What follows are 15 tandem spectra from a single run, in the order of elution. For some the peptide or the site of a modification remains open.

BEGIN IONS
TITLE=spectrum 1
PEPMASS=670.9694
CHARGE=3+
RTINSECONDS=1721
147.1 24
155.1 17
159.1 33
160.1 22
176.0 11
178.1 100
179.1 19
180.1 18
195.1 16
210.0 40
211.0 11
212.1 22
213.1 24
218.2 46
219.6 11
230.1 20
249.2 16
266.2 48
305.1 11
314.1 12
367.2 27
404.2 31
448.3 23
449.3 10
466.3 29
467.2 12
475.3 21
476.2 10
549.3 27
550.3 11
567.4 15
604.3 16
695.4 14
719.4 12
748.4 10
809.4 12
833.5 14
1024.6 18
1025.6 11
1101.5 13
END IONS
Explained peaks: 147.1: y1, 159.1: immonium W, 218.2: y2, 249.2: b2-NH3, 266.2: b2, 367.2: b3, 404.2: y3, 448.3: b4-H2O, 466.3: b4, 467.2: b4 isotope, 475.3: y4, 549.3: b5-H2O, 567.4: b5, 604.3: y5, 695.4: b6, 719.4: y6, 809.4: b7, 833.5: y7, 1024.6: b9, 1025.6: b9 isotope, 1101.5: y10
Putative peptide: HQTVTQNTNGN[-17.0265]NDEAWAK
Conf.: 0.45
Close rivals: HQTVTQNTN[-17.0265]GNNDEAWAK 0.20; HQTVTQNTNGNN[-17.0265]DEAWAK 0.10; something else 0.25

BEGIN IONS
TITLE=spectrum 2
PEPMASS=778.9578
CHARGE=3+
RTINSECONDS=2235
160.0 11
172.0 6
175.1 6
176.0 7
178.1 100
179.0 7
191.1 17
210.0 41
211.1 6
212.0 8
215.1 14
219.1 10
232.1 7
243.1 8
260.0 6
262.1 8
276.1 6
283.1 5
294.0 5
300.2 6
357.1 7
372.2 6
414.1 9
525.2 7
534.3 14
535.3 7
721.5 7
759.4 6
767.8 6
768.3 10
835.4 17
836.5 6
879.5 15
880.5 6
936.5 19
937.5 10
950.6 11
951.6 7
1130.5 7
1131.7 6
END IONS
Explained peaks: 175.1: y1, 232.1: a2, 243.1: b2-NH3, 260.0: b2, 357.1: b3, 414.1: b4, 525.2: b5-NH3, 534.3: y4, 768.3: y13 2+, 835.4: y7, 836.5: y7 isotope, 936.5: y8, 937.5: y8 isotope, 1130.5: y10, 1131.7: y10 isotope
Putative peptide: C[+57.0215]VN[-17.0265]GQC[+57.0215]VC[+57.0215]DEGHTGEDC[+57.0215]AQR
Conf.: 0.35
Close rivals: something else 0.65

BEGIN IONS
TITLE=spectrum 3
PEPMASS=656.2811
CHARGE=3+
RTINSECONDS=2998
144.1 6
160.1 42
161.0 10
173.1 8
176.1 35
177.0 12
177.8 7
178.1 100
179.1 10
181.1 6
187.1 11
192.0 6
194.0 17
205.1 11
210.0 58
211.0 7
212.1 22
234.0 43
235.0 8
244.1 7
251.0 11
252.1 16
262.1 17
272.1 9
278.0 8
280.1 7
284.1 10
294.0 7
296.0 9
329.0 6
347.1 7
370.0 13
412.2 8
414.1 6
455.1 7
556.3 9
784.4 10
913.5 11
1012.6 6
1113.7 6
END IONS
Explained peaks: 262.1: a2, 272.1: b2-H2O, 329.0: b3-H2O, 347.1: b3, 412.2: y3, 556.3: y5, 784.4: y7, 913.5: y8, 1012.6: y9, 1113.7: y10
Putative peptide: EC[+57.0215]GEC[+57.0215]FATVEDLGSHQK
Conf.: 0.90
PTMs: carbamidomethylation on C2 and carbamidomethylation on C5
Molecular formula: C80H123N23O31S2
Mass error: +0.9 ppm

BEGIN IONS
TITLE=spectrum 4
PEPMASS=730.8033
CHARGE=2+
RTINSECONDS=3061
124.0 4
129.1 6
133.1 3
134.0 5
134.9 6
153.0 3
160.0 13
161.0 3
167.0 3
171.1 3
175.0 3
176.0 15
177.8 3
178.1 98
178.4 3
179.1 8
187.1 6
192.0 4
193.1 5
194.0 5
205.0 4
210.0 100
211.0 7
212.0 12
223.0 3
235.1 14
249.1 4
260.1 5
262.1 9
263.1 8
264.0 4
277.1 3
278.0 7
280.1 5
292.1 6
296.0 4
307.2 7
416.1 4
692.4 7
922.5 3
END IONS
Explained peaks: 129.1: y1-H2O, 235.1: a2, 307.2: y2, 692.4: y6
Putative peptide: DFFETEGNDVC[+57.0215]K
Conf.: 0.65
Close rivals: something else 0.35

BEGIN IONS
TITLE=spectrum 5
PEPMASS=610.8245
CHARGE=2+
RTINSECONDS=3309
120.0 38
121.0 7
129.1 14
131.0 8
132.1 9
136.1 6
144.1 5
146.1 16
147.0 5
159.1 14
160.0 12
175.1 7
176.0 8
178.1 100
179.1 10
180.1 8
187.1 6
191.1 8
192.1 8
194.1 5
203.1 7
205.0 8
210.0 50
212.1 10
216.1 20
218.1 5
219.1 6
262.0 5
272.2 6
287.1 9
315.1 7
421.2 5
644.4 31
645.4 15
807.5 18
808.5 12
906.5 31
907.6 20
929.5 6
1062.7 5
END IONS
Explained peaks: 120.0: immonium F, 131.0: a2, 136.1: immonium Y, 159.1: b2, 175.1: y1, 216.1: b3, 272.2: y2, 287.1: a4, 315.1: b4, 644.4: y5, 645.4: y5 isotope, 807.5: y6, 808.5: y6 isotope, 906.5: y7, 907.6: y7 isotope, 1062.7: y9
Putative peptide: SAGVVYPFQPR
Conf.: 0.99
PTMs: none
Molecular formula: C57H85N15O15
Mass error: -0.4 ppm

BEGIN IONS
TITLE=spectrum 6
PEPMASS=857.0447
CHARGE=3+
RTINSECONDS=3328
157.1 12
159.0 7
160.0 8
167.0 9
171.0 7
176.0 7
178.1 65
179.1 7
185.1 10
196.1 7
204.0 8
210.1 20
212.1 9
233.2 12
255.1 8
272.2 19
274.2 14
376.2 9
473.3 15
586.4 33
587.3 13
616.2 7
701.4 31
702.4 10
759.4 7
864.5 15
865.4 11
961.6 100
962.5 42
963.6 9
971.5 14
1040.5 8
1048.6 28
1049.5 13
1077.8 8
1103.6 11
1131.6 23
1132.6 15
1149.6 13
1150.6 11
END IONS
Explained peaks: 157.1: y1-H2O, 159.0: b2, 272.2: y2 or b3, 473.3: y4, 586.4: y5, 587.3: y5 isotope, 701.4: y6, 702.4: y6 isotope, 864.5: y7 or b7, 961.6: y8, 962.5: y8 isotope, 1048.6: y9, 1049.5: y9 isotope, 1131.6: y10-H2O, 1132.6: y10-H2O isotope, 1149.6: y10 or y19 2+
Putative peptide: SAIIM[+57.0215]MC[+57.0215]PDC[+57.0215]PSTSPYDLSNPR
Conf.: 0.15
Close rivals: SAIIMM[+57.0215]C[+57.0215]PDC[+57.0215]PSTSPYDLSNPR 0.10; something else 0.75

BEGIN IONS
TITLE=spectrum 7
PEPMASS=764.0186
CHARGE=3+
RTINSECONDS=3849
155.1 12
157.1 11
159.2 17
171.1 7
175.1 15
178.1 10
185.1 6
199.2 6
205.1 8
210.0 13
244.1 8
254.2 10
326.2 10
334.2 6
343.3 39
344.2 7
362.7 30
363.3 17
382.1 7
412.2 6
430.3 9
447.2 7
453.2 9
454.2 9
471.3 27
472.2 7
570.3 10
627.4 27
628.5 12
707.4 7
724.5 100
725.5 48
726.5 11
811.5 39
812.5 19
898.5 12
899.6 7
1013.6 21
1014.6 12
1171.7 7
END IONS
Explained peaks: 157.1: y1-H2O, 159.2: immonium W, 171.1: b2, 175.1: y1, 326.2: y3-NH3, 343.3: y3, 362.7: y7 2+, 447.2: b4, 453.2: y4-H2O, 454.2: y4-NH3, 471.3: y4, 472.2: y4 isotope, 570.3: y5, 627.4: y6, 628.5: y6 isotope, 707.4: y7-NH3, 724.5: y7, 725.5: y7 isotope, 811.5: y8, 812.5: y8 isotope, 898.5: y9, 899.6: y9 isotope, 1013.6: y10, 1014.6: y10 isotope, 1171.7: y12
Putative peptide: IGFEWNEDGAGTN[+0.9840]SSPGVQPAR
Conf.: 0.85
Close rivals: IGFEWN[+0.9840]EDGAGTNSSPGVQPAR 0.15
PTMs: deamidation on N13
Molecular formula: C98H144N28O36
Mass error: +1.8 ppm

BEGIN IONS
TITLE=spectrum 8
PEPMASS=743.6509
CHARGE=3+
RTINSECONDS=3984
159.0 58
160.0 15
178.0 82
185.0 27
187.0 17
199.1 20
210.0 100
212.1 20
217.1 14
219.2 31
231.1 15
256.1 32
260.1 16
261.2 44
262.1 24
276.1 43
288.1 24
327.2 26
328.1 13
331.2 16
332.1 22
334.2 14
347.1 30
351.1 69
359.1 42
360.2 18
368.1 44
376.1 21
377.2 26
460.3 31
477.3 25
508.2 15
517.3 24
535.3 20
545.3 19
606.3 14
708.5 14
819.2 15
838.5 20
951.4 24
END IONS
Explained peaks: 261.2: y2, 276.1: b2, 347.1: b3, 359.1: y3-NH3, 376.1: y3, 460.3: b4, 477.3: y4, 606.3: y5, 819.2: b7, 838.5: y7, 951.4: y8
Putative peptide: DC[+57.0215]ALDEDTC[+57.0215]VVIMTETN[+0.9840]NK
Conf.: 0.65
Close rivals: DC[+57.0215]ALDEDTC[+57.0215]VVIMTETNN[+0.9840]K 0.30

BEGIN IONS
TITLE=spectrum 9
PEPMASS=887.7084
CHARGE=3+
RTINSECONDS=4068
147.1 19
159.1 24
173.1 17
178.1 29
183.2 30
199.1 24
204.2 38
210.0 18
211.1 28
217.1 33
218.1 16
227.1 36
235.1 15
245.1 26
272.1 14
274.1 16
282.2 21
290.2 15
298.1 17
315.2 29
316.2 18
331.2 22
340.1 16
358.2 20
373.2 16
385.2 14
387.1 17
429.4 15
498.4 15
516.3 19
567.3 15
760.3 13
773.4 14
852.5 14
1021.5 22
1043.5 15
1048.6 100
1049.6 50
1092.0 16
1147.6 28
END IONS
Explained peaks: 147.1: y1, 159.1: immonium W, 274.1: b2, 331.2: y3 or b3, 1021.5: y8 or b18 2+, 1048.6: y18 2+
Putative peptide: WSGFSDGAIEC[+57.0215]ETAENTE[+57.0215]EC[+57.0215]IAK
Conf.: 0.15
Close rivals: WSGFSDGAIEC[+57.0215]ETAENTEE[+57.0215]C[+57.0215]IAK 0.15; something else 0.70

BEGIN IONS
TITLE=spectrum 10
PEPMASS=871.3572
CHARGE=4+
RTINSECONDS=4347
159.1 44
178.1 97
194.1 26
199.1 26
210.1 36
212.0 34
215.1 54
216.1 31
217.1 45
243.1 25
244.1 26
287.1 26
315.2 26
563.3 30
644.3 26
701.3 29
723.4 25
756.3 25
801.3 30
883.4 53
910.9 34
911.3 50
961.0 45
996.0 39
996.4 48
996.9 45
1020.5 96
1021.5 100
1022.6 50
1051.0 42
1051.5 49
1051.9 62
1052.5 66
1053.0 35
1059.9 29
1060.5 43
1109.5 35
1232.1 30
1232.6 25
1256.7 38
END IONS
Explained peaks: 159.1: immonium W, 215.1: a2, 243.1: b2, 563.3: y5, 644.3: b6, 701.3: b7, 723.4: y6, 883.4: y7, 911.3: y14 2+, 996.0: y16 2+, 1020.5: y8, 1021.5: b9, 1022.6: b9 isotope, 1051.9: y26 3+, 1059.9: y17 2+, 1109.5: y18 2+, 1256.7: y10
Putative peptide: LQ[+0.9840]SGAWGC[+57.0215]C[+57.0215]PFVQAVC[+57.0215]C[+57.0215]EDHVHC[+57.0215]C[+57.0215]PSGFR
Conf.: 0.95
PTMs: deamidation on Q2, carbamidomethylation on C8, carbamidomethylation on C9, carbamidomethylation on C16, carbamidomethylation on C17, carbamidomethylation on C23 and carbamidomethylation on C24
Molecular formula: C145H212N44O45S6
Mass error: +0.6 ppm

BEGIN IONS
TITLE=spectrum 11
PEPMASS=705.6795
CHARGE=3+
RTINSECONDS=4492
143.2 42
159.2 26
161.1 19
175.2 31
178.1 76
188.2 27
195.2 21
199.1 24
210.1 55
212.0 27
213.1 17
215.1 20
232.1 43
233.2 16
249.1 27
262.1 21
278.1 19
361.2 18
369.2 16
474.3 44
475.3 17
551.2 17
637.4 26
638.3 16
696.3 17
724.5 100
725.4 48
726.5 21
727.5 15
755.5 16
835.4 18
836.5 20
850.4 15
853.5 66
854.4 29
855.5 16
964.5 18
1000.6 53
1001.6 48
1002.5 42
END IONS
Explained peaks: 143.2: a1, 175.2: y1, 215.1: y2-NH3, 232.1: y2, 361.2: y3, 474.3: y4, 475.3: y4 isotope, 637.4: y5, 696.3: b11 2+, 724.5: y6, 725.4: y6 isotope, 755.5: b6-NH3, 835.4: y7-H2O, 836.5: y7-NH3, 853.5: y7, 854.4: y7 isotope, 1000.6: y8
Putative peptide: [+57.0215]-LQDKTETELFESYIEGR
Conf.: 0.55
Close rivals: LQDKTE[+57.0215]TELFESYIEGR 0.05; LQD[+57.0215]KTETELFESYIEGR 0.05; something else 0.35

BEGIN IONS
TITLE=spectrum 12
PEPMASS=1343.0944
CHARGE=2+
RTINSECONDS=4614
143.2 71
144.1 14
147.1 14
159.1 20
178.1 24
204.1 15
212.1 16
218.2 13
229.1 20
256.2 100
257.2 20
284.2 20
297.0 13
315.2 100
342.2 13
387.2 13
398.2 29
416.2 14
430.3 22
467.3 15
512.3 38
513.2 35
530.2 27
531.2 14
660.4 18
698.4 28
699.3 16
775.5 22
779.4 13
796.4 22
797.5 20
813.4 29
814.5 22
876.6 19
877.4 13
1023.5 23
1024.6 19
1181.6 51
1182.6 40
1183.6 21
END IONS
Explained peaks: 143.2: a1, 147.1: y1, 159.1: immonium W, 218.2: y2, 256.2: a2, 284.2: b2, 315.2: y3, 398.2: b3, 430.3: y4, 512.3: b4, 660.4: y6, 698.4: b5, 699.3: b5 isotope, 775.5: y7, 796.4: b6-NH3, 813.4: b6, 876.6: y8, 877.4: y8 isotope, 1023.5: y9, 1181.6: y11, 1182.6: y11 isotope
Putative peptide: [+57.0215]-LLNNWDVC[+57.0215]ADM[+15.9949]VGTFTDTEDPAK
Conf.: 0.75
Close rivals: something else 0.25

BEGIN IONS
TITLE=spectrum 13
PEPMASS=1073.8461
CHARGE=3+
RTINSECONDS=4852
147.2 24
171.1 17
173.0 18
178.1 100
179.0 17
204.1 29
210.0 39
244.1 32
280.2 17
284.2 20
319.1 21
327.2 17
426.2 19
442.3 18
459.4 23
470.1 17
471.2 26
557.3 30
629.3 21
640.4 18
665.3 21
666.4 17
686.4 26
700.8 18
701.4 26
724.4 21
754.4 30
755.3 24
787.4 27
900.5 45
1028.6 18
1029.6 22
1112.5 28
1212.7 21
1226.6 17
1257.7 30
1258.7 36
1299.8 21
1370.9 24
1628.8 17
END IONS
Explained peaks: 147.2: y1, 171.1: b3 2+, 244.1: b2, 319.1: y3, 442.3: a4, 470.1: b4, 629.3: b11 2+, 640.4: b6, 665.3: y6, 787.4: b7, 900.5: b8, 1028.6: b9, 1257.7: b11, 1370.9: b12
Putative peptide: KDPEGLFLQDNIVAEFSVDENGHM[+57.0215]SATAK
Conf.: 0.25
Close rivals: KDPEGLFLQDNIVAEFSVDENGH[+57.0215]MSATAK 0.05; something else 0.70

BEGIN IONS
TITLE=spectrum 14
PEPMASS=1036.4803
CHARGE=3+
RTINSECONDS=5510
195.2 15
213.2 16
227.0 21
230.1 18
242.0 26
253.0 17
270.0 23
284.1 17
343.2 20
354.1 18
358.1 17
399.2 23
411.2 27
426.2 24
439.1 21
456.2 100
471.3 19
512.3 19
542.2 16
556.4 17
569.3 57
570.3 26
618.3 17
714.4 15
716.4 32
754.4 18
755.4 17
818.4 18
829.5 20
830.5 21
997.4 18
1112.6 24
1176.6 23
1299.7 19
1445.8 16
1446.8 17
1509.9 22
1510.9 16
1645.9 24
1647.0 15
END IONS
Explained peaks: 270.0: b2, 399.2: b3, 456.2: b4, 569.3: b5, 570.3: b5 isotope, 716.4: b6, 818.4: y8, 829.5: b7, 1176.6: y11, 1299.7: b11, 1445.8: b26 2+
Putative peptide: [+57.0215]-DPEGLFLQDNIVAEFSVDENGHM[+15.9949]SATAK
Conf.: 0.40
Close rivals: something else 0.60

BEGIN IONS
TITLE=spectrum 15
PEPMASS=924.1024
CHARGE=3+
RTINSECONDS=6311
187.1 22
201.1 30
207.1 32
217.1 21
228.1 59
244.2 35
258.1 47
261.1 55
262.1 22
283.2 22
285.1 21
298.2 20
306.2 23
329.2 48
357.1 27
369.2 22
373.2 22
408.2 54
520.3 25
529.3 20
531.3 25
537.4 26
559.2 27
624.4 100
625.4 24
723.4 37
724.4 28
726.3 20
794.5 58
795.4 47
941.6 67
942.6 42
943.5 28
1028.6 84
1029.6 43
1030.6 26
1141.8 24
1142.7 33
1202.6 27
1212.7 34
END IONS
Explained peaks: 228.1: b3, 244.2: y2-NH3, 261.1: y2, 408.2: y3, 520.3: y4-NH3, 531.3: a6, 537.4: y4, 559.2: b6, 624.4: y5, 625.4: y5 isotope, 723.4: y6, 726.3: y13-H2O 2+, 794.5: y7, 941.6: y8, 1028.6: y9, 1029.6: y9 isotope, 1141.8: y10 or y21 2+, 1202.6: b12, 1212.7: y11
Putative peptide: GGLMEADVNEEGVQEALSFAVSEFNK
Conf.: 0.99
PTMs: none
Molecular formula: C119H184N30O44S
Mass error: +1.8 ppm

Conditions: Digestion: trypsin. Which fragmentation method? HCD. Fragment tolerance: 0.5 m/z.